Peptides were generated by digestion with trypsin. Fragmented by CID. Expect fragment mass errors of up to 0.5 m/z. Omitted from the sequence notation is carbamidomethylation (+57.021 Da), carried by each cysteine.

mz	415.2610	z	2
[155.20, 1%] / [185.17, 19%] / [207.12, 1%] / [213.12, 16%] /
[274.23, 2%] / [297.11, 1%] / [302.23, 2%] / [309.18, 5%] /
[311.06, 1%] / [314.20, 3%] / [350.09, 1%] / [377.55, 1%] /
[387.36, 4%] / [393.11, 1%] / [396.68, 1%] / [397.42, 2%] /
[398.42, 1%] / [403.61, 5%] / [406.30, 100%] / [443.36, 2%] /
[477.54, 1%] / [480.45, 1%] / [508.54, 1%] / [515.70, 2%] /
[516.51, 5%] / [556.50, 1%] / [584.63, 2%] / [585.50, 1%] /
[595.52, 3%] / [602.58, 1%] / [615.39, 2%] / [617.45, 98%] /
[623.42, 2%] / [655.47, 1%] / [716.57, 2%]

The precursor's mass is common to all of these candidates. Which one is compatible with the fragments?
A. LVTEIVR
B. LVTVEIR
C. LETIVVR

LVTEIVR, listed as A.

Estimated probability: 99%
Explained peaks:
- 387.36: y3
- 516.51: y4
- 617.45: y5
- 309.18: y5^2
- 213.12: b2
- 314.20: b3
- 185.17: a2
- 406.30: precursor-H2O^2